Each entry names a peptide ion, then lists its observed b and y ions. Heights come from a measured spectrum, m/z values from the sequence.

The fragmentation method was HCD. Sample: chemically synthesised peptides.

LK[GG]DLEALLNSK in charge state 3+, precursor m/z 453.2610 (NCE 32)
147.113  12 <y1>, 234.145  29 <y2>, 287.682  8 <y5++>, 348.188  57 <y3>, 356.229  8 <b2>
461.272  100 <y4>, 471.256  24 <b3>, 574.356  50 <y5>, 584.340  25 <b4>, 645.393  58 <y6>
713.383  22 <b5>, 774.436  7 <y7>, 784.420  25 <b6>

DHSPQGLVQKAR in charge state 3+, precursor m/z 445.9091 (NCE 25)
175.119  7 <y1>, 246.156  8 <y2>, 251.658  5 <y4++>, 253.093  61 <b2>, 283.122  2 <b5++>
301.193  18 <y5++>, 311.633  6 <b6++>, 340.125  24 <b3>, 357.735  3 <y6++>, 368.175  8 <b7++>
374.251  19 <y3>, 386.245  5 <y7++>, 450.275  5 <y8++>, 498.801  61 <y9++>, 502.310  54 <y4>
542.317  100 <y10++>, 565.237  3 <b5>, 601.378  32 <y5>, 622.258  28 <b6>, 714.462  3 <y6>
735.342  20 <b7>, 771.484  11 <y7>, 834.410  5 <b8>, 899.542  2 <y8>

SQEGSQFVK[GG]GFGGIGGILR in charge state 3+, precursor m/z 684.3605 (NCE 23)
175.119  4 <y1>, 216.098  44 <b2>, 288.203  3 <y2>, 345.140  17 <b3>, 402.162  4 <b4>
445.266  4 <y9++>, 458.309  8 <y4>, 473.777  4 <y10++>, 489.194  3 <b5>, 515.330  41 <y5>
553.267  7 <b9++>, 581.778  6 <b10++>, 594.846  48 <y11++>, 617.253  5 <b6>, 628.414  7 <y6>
644.380  14 <y12++>, 655.312  10 <b11++>, 685.436  26 <y7>, 712.334  3 <b13++>, 717.914  12 <y13++>
742.457  61 <y8>, 764.321  9 <b7>, 768.876  8 <b14++>, 781.944  8 <y14++>, 797.386  2 <b15++>
825.460  7 <y15++>, 853.970  49 <y16++>, 863.389  21 <b8>, 889.525  14 <y9>, 918.492  100 <y17++>
946.547  39 <y10>, 1105.527  2 <b9>, 1162.549  6 <b10>, 1188.685  5 <y11>

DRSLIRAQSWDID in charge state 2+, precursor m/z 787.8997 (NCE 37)
247.129  8 <y2>, 272.135  8 <b2>, 359.167  2 <b3>, 371.222  6 <b6++>, 406.741  2 <b7++>
470.770  3 <b8++>, 472.251  3 <b4>, 514.286  3 <b9++>, 585.336  8 <b5>, 607.325  35 <b10++>
664.839  100 <b11++>, 721.381  6 <b12++>, 730.386  36 <y12++>, 1216.632  4 <y10>, 1303.664  8 <y11>